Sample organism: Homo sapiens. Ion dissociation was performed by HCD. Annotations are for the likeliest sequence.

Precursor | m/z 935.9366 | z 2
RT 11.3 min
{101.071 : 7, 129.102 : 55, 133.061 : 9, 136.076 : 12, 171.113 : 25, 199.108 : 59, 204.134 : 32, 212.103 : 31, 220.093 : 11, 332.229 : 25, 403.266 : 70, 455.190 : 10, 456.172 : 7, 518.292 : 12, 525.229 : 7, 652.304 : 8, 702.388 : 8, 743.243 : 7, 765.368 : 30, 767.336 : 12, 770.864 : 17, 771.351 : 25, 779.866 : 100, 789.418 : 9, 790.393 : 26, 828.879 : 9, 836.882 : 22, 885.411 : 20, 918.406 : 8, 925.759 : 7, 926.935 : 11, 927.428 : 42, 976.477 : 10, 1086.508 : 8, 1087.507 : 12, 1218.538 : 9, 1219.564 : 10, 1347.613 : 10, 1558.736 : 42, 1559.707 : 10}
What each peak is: y2 (204.134) | y3 (332.229) | y4 (403.266) | y5 (518.292) | y8 (790.393) | y9 (976.477) | y11 (1219.564) | y12 (1347.613) | y14 (1558.736) | y14^2 (779.866) | y15^2 (836.882) | y16^2 (885.411) | b2 (199.108) | b6 (652.304) | b7 (767.336) | y1-H2O (129.102) | y10-NH3 (1087.507) | y14-H2O^2 (770.864) | y14-NH3^2 (771.351) | a2 (171.113) | prec-H2O^2 (926.935) | prec-NH3^2 (927.428) | int PN (212.103) | int PNQD (455.190) | imm Q (101.071)
Proposed sequence: TPNPNQDQWSGQN(deam)AKGK 99%
PTMs: deamidation on N13 | Calculated mass: 1869.8606 Da | Error: -1.0 ppm | Bond coverage: 12 of 16 | Organism: Homo sapiens | Precursor neutral mass: 1869.859 Da